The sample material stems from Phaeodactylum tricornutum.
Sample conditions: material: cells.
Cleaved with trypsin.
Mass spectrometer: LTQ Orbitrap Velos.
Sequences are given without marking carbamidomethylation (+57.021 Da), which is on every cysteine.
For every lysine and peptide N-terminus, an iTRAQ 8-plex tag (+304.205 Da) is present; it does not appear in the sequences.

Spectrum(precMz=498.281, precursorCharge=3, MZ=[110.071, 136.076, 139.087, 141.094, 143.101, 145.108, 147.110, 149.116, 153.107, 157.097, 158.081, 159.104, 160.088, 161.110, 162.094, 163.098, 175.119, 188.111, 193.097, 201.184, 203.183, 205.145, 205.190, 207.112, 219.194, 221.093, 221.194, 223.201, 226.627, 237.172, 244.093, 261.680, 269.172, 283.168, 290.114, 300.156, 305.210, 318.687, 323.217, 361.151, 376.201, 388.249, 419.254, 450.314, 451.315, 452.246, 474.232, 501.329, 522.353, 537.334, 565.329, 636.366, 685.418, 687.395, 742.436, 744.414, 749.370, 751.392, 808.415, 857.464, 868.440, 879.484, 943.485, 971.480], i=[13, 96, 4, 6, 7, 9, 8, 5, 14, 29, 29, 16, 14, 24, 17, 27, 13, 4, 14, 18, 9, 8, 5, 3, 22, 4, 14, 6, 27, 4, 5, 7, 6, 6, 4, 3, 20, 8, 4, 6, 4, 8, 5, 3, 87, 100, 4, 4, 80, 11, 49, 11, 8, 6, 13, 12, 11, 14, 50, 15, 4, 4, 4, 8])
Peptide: M(+15.99)IADGYAK
Confidence: 0.99
Mods: oxidation on M1
Intensity explained: 59%
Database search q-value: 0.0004
Protein: FAD-binding PCMH-type domain-containing protein (PHATR_46664, B5Y3D6)
Protein positions: 350-357
Order taken from the database: none
Explained peaks:
y1 451.32
y2 522.35
y2++ 261.68
y3 685.42
y4 742.44
y5 857.46
b1 452.25
b2 565.33
b3 636.37
b4 751.39
b5 808.42
b6 971.48
b2-CH4SO 501.33
b4-CH4SO 687.40
b5-CH4SO 744.41
a2 537.33
a6 943.49
int(GY-CO) 193.10
int(GY) 221.09
int(ADG) 244.09
int(IAD) 300.16
imm(Y) 136.08
intact tag 305.21